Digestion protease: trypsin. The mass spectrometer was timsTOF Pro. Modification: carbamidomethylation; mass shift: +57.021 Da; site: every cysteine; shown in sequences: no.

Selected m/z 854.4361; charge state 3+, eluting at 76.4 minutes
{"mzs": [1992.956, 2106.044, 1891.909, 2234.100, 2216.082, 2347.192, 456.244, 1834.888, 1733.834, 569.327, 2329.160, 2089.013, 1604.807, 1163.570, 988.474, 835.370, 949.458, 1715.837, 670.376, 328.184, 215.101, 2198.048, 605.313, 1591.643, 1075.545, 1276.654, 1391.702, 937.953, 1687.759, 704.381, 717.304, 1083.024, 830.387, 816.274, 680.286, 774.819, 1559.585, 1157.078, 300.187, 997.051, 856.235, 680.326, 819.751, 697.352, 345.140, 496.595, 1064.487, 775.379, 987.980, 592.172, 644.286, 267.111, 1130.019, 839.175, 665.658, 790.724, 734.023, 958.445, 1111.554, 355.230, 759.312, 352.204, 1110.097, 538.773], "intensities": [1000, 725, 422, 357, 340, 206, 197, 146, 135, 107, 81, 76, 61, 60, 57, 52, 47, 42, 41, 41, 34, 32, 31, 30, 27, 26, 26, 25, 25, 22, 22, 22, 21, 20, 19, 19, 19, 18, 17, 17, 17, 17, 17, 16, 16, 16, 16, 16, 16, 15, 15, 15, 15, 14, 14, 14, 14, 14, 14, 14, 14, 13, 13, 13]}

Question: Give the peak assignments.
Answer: 605.31: y_5, 835.37: y_7, 538.77: y_9(2+), 1163.57: y_10, 1276.65: y_11, 1391.70: y_12, 1604.81: y_14, 1733.83: y_15, 1834.89: y_16, 1891.91: y_17, 1992.96: y_18, 2106.04: y_19, 2234.10: y_20, 2347.19: y_21, 215.10: b_2, 328.18: b_3, 456.24: b_4, 569.33: b_5, 670.38: b_6, 1715.84: y_15-H2O, 937.95: y_17-NH3(2+), 987.98: y_18-H2O(2+), 988.47: y_18-NH3(2+), 2089.01: y_19-NH3, 2216.08: y_20-H2O, 2329.16: y_21-H2O, 300.19: a_3, 345.14: internal TEN

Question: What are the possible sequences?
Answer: DVLQITGTENVDISKLDDTEIDK
Probability correct: 99%

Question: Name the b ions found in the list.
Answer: b2, b3, b4, b5 and b6.

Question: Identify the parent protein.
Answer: Complement factor H like 1 (LOC115158772, A0A674A4Z6, Salmo trutta), residues 29 to 51.